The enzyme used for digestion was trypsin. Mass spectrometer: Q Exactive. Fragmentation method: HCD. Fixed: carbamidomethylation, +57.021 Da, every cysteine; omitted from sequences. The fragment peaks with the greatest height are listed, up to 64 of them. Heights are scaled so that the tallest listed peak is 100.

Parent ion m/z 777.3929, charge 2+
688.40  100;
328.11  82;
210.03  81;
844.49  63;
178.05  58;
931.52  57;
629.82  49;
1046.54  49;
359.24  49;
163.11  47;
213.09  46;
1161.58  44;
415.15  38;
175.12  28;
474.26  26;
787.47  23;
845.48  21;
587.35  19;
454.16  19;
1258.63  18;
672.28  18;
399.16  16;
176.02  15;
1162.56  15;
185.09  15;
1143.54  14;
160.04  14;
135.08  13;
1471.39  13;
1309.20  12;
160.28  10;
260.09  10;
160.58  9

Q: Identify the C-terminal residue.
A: Arginine (R)

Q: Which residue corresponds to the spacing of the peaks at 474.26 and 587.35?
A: The residue mass of leucine or isoleucine (L/I) is 113.08, which matches the gap of 113.09.

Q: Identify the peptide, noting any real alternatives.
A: (pyro)-QIAPDDSGVTLDALR 0.99

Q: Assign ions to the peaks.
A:
| m/z | ion |
|---|---|
| 175.12 | y1 |
| 185.09 | internal PD-CO |
| 213.09 | internal PD |
| 260.09 | internal DSG |
| 328.11 | internal PDD |
| 359.24 | y3 |
| 415.15 | internal PDDS |
| 474.26 | y4 |
| 587.35 | y5 |
| 629.82 | y12^2 |
| 688.40 | y6 |
| 787.47 | y7 |
| 844.49 | y8 |
| 931.52 | y9 |
| 1046.54 | y10 |
| 1161.58 | y11 |
| 1258.63 | y12 |

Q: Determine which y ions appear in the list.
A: y1, y3, y4, y5, y6, y7, y8, y9, y10, y11 and y12.

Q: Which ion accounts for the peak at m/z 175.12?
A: m/z 175.12, ion y1, the last residue (R), charge 1+.